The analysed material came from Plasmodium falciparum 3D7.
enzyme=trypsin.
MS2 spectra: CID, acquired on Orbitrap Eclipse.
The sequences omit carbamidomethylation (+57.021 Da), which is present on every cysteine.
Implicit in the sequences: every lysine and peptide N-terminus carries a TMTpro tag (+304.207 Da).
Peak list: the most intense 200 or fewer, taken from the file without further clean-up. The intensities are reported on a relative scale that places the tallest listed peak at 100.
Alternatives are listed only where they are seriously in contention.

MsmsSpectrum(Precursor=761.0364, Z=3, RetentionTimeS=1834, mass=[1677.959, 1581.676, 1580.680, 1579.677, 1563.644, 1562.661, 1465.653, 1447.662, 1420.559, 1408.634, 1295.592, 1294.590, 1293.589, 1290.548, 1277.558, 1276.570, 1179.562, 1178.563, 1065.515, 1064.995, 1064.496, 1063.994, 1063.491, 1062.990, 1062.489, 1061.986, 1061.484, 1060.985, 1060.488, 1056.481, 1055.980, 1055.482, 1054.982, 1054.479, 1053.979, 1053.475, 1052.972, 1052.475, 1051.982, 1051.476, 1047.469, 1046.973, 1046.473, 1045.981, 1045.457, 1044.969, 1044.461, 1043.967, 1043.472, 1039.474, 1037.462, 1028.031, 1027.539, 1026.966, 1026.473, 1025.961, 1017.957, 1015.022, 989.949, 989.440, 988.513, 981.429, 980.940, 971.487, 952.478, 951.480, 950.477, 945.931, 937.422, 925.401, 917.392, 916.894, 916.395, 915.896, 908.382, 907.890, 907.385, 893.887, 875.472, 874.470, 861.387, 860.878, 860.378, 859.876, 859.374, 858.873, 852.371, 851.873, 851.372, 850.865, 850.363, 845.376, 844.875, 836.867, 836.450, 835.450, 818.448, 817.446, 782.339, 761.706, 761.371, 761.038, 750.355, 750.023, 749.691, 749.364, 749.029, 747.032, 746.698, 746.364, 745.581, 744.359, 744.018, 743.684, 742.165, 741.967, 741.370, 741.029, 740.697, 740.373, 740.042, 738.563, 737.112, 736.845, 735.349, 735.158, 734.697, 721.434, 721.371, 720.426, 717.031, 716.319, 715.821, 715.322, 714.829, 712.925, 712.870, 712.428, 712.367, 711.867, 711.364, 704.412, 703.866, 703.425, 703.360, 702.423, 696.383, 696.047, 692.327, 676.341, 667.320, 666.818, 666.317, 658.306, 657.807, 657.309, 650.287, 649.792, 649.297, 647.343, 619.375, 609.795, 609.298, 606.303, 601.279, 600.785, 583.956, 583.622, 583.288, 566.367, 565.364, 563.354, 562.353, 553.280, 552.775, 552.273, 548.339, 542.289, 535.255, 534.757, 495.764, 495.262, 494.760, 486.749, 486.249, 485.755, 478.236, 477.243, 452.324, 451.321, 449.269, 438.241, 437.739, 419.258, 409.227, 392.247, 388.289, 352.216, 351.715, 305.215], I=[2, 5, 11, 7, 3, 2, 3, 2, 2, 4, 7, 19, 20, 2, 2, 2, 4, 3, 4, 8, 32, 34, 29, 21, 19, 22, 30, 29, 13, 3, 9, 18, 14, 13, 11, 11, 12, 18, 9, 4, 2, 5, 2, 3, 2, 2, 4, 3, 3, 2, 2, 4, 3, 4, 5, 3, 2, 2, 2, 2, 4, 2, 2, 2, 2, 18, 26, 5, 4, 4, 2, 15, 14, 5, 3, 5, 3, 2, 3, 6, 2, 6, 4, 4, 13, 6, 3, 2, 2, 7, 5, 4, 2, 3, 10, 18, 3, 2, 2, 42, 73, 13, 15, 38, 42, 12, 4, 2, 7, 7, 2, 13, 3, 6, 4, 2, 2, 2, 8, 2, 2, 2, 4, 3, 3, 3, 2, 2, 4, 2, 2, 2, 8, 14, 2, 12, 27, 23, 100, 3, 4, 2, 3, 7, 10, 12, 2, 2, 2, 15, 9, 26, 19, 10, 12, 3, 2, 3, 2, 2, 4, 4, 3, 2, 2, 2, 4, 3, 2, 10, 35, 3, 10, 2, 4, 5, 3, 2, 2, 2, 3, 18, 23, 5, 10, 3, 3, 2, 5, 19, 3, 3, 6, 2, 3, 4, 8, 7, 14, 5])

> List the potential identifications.
* SGLGTDDNNDNGDHNK: near certain

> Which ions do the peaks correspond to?
cleaved tag = 305.215, y3^2+ = 351.715, y3^2+ isotope = 352.216, b1 = 392.247, y4^2+ = 409.227, y5^2+ = 437.739, y5^2+ isotope = 438.241, b2 = 449.269, y1 = 451.321, y1 isotope = 452.324, y6-18^2+ = 485.755, y6-17^2+ = 486.249, y6-17^2+ isotope = 486.749, y6^2+ = 494.760, y6^2+ isotope = 495.262, y6^2+ 2nd isotope = 495.764, y2-17 = 548.339, y7^2+ = 552.273, y7^2+ isotope = 552.775, y7^2+ 2nd isotope = 553.280, b3 = 562.353, b3 isotope = 563.354, y2 = 565.364, y2 isotope = 566.367, y8-17^2+ = 600.785, y8^2+ = 609.298, b4 = 619.375, y9-18^2+ = 657.309, y9-17^2+ = 657.807, y9-17^2+ isotope = 658.306, y9^2+ = 666.317, y9^2+ isotope = 666.818, y9^2+ 2nd isotope = 667.320, y3 = 702.423, y3 isotope = 703.425, y10-18^2+ = 714.829, y10-17^2+ = 715.322, y10-17^2+ isotope = 715.821, y10-17^2+ 2nd isotope = 716.319, b5 = 720.426, b5 isotope = 721.434, precursor^3+ = 761.038, y4 = 817.446, b6 = 835.450, b6 isotope = 836.450, b14-17^2+ = 850.363, b14-17^2+ isotope = 850.865, b14-17^2+ 2nd isotope = 851.372, b14-17^2+ 3rd isotope = 851.873, b14^2+ = 858.873, y5 = 874.470, y5 isotope = 875.472, b15-17^2+ = 907.385, b15-17^2+ isotope = 907.890, b15^2+ = 915.896, b7 = 950.477, b7 isotope = 951.480, b7 2nd isotope = 952.478, y6-17 = 971.487, y6 = 988.513, b9 = 1178.563, b10-17 = 1276.570, b10 = 1293.589, b10 isotope = 1294.590, b10 2nd isotope = 1295.592, b13-17 = 1562.661, b13 = 1579.677, b13 isotope = 1580.680, b13 2nd isotope = 1581.676

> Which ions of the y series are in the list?
y1, y2, y3, y4, y5, y6, y7, y8 and y9.

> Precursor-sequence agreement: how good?
Calculated m/z 761.0361 implies an error of +0.4 ppm.

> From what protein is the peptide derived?
Protein transport protein SEC31 (PF3D7_0214100, O96221), residues 686 to 701.

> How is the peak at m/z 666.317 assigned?
Peak at m/z 666.317, assigned y9^2+: the last 9 residues (NNDNGDHNK), charge 2+.